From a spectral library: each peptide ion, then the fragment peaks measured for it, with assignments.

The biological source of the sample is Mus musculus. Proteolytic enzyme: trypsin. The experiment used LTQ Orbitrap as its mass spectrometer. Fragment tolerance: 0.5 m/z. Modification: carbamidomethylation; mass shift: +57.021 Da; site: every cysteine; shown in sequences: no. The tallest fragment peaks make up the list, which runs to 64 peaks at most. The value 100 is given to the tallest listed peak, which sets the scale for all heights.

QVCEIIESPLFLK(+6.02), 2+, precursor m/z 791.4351
1) 290.1,2
2) 403.1,2
3) 413.4,4 = y3
4) 499.6,3
5) 500.3,8 = b4-NH3
6) 585.2,4
7) 613.1,18 = b5-NH3
8) 623.4,11 = y5
9) 630.3,5 = b5
10) 669.1,2
11) 678.1,4
12) 690.5,4
13) 709.8,5
14) 710.5,23 = y6
15) 725.4,3 = b6-H2O
16) 726.3,10 = b6-NH3
17) 727.3,2 = b6-NH3 iso1
18) 728.9,3
19) 729.5,3
20) 741.4,2
21) 743.5,5 = b6
22) 747.5,6
23) 748.6,3
24) 755.5,3
25) 769.7,3
26) 772.4,2
27) 773.7,14
28) 774.5,5
29) 776.5,7
30) 777.6,2
31) 778.8,4
32) 779.8,3
33) 781.4,10
34) 782.5,100 = precursor-H2O^2+
35) 783.5,3
36) 821.7,2
37) 839.5,28 = y7
38) 854.6,6 = b7-H2O
39) 855.4,5
40) 871.9,4
41) 872.6,4 = b7
42) 918.9,2
43) 941.4,2 = b8-H2O
44) 942.3,3
45) 950.8,2
46) 951.7,3
47) 952.6,28 = y8
48) 959.3,4 = b8
49) 984.8,4
50) 990.0,2
51) 1015.5,4
52) 1016.2,2
53) 1020.0,4
54) 1020.7,3
55) 1056.6,2 = b9
56) 1065.1,4
57) 1065.8,7 = y9
58) 1072.4,3
59) 1093.7,3
60) 1169.6,4 = b10
61) 1194.7,3 = y10
62) 1316.6,3 = b11
63) 1354.8,13 = y11
64) 1429.6,3 = b12
Reliability: confident

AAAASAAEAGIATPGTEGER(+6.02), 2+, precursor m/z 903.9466
1) 367.4,6 = y3
2) 480.3,4
3) 532.5,3
4) 554.3,3
5) 611.4,4
6) 624.5,3
7) 641.6,3
8) 643.4,3 = b8
9) 654.5,9 = y6
10) 659.4,3
11) 661.9,3
12) 673.5,8
13) 674.6,4
14) 696.4,3 = b9-H2O
15) 714.2,8 = b9
16) 723.6,3
17) 733.5,5 = y7-H2O
18) 734.5,4
19) 741.7,4
20) 751.4,100 = y7
21) 753.2,4
22) 769.6,4
23) 771.5,3 = b10
24) 776.1,3
25) 795.5,4
26) 831.0,3
27) 834.5,3 = y8-H2O
28) 839.3,3
29) 842.2,3
30) 852.6,80 = y8
31) 856.3,4
32) 859.6,5
33) 860.8,3
34) 861.5,4
35) 866.4,11 = b11-H2O
36) 868.4,3 = y19^2+
37) 874.3,8
38) 877.6,3
39) 882.4,4
40) 883.1,3
41) 884.5,34 = b11
42) 885.7,29
43) 886.6,46
44) 887.5,5
45) 895.1,6 = precursor-H2O^2+
46) 923.4,37 = y9
47) 933.5,3
48) 937.3,12 = b12-H2O
49) 955.4,50 = b12
50) 1018.5,5 = y10-H2O
51) 1036.4,5 = y10
52) 1037.1,5
53) 1038.4,24 = b13-H2O
54) 1056.1,21
55) 1056.7,42 = b13
56) 1075.6,6 = y11-H2O
57) 1093.5,13 = y11
58) 1135.5,4 = b14-H2O
59) 1146.8,3
60) 1164.7,4 = y12
61) 1202.2,3
62) 1293.8,3
63) 1346.5,3 = y14-H2O
64) 1541.0,3
Reliability: confident

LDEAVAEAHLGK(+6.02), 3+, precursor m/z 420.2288
1) 156.2,2
2) 183.1,7
3) 201.0,11
4) 229.1,22 = b2
5) 266.2,5
6) 282.4,3
7) 306.3,2
8) 315.3,3
9) 316.3,2
10) 347.8,3
11) 358.3,7 = b3
12) 359.5,8
13) 361.1,2
14) 365.7,4
15) 366.3,19 = y7^2+
16) 366.9,5
17) 369.1,2
18) 379.3,8
19) 382.1,4
20) 383.9,5
21) 390.2,4
22) 392.3,3
23) 397.2,3
24) 399.4,2
25) 402.4,2
26) 403.3,3
27) 404.7,6
28) 408.3,6
29) 410.8,2
30) 411.4,4
31) 412.3,3
32) 414.4,5
33) 443.2,2
34) 451.3,22 = y9^2+
35) 451.9,5
36) 474.4,4
37) 480.8,4
38) 482.2,3
39) 486.0,5
40) 492.9,3
41) 507.0,55 = y10-H2O^2+
42) 510.4,2 = b5-H2O
43) 515.9,100 = y10^2+
44) 516.5,32
45) 517.3,3
46) 528.1,2
47) 531.5,11 = y5
48) 533.5,3
49) 547.9,4
50) 564.6,4
51) 571.3,6
52) 573.6,96 = y11^2+
53) 609.9,2
54) 630.5,5
55) 643.7,2
56) 655.5,3
57) 660.5,10 = y6
58) 661.3,6
59) 708.7,4
60) 731.6,7 = y7
61) 771.3,4
62) 822.7,3
63) 830.5,10 = y8
64) 993.5,2
Reliability: confident

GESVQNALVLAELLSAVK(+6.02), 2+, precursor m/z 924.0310
1) 410.3,40 = y4
2) 455.2,12
3) 523.4,13 = y5
4) 568.3,15
5) 598.4,9
6) 636.6,10
7) 669.4,18
8) 694.3,10
9) 764.5,12
10) 765.4,61 = y7
11) 781.3,16 = b8-H2O
12) 782.3,19 = b8-NH3
13) 783.5,9 = b8-NH3 iso1
14) 799.3,23 = b8
15) 836.5,66 = y8
16) 837.6,15 = y8 iso1
17) 857.0,12
18) 862.9,10
19) 871.7,18
20) 880.7,18
21) 881.6,28
22) 882.4,11
23) 898.4,39 = b9
24) 900.0,13
25) 902.5,25
26) 903.5,16
27) 906.2,25
28) 907.0,14
29) 914.8,13 = precursor-H2O^2+
30) 915.6,24
31) 949.5,100 = y9
32) 950.7,36 = y9 iso1
33) 993.5,12 = b10-H2O
34) 994.6,13
35) 1011.5,27 = b10
36) 1012.4,10 = b10 iso1
37) 1021.3,18
38) 1048.6,79 = y10
39) 1049.6,30 = y10 iso1
40) 1064.6,9
41) 1065.7,11
42) 1082.4,21 = b11
43) 1129.4,17
44) 1161.6,52 = y11
45) 1162.8,21 = y11 iso1
46) 1164.8,13
47) 1194.7,10
48) 1232.1,9
49) 1232.8,27 = y12
50) 1251.6,9
51) 1259.4,10
52) 1324.6,12 = b13
53) 1346.8,34 = y13
54) 1347.9,13 = y13 iso1
55) 1420.2,20
56) 1437.6,39 = b14
57) 1438.7,29 = b14 iso1
58) 1474.8,32 = y14
59) 1475.8,10 = y14 iso1
60) 1524.6,12 = b15
61) 1525.8,10 = b15 iso1
62) 1677.8,11 = b17-NH3
63) 1694.8,32 = b17
64) 1695.8,21 = b17 iso1
Reliability: confident